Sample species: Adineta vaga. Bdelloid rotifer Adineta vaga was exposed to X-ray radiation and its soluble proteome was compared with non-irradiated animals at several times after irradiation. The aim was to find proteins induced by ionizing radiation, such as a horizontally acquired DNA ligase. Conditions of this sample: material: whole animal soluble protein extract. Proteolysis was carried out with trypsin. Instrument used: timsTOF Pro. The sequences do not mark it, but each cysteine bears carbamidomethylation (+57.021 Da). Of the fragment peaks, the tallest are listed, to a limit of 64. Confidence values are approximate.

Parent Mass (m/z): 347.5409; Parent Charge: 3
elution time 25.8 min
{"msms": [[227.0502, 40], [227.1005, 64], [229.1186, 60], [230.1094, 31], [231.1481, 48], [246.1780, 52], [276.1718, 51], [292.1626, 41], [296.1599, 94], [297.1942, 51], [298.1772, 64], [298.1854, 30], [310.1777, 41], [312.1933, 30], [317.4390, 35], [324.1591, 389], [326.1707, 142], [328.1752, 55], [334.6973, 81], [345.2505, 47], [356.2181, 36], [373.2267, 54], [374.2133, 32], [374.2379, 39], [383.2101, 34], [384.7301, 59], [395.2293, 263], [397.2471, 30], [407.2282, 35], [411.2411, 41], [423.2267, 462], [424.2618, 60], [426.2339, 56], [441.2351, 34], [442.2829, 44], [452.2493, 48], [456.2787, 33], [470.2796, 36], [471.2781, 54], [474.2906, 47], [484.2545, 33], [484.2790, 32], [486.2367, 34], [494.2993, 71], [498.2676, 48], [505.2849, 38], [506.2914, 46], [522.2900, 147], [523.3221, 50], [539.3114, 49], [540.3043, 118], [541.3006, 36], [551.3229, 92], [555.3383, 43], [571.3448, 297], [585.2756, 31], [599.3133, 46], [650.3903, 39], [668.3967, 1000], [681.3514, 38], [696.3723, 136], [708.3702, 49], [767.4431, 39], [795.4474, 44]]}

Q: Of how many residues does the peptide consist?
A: Its length is 9 residues.

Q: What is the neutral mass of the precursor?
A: (m/z − 1.00728) × 3 = 1039.601 Da.

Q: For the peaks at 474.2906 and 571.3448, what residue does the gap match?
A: The match is proline (P): gap 97.0542, residue mass 97.0528.

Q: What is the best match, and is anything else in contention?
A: PFKPPEVVK
Posterior probability: 0.90
Also possible: -

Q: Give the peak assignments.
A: y6+ at 668.3967; internal-PPEV at 423.2267; y5+ at 571.3448; internal-PPEVV at 522.2900; internal-PEV at 326.1707; b6+ at 696.3723; y6++ at 334.6973; b3+ at 373.2267; y2+ at 246.1780; internal-KPPE at 452.2493; y3+ at 345.2505; y4+ at 474.2906; a4+ at 442.2829; b7+ at 795.4474; y6-H2O+ at 650.3903; a7+ at 767.4431; b4+ at 470.2796; y4-H2O+ at 456.2787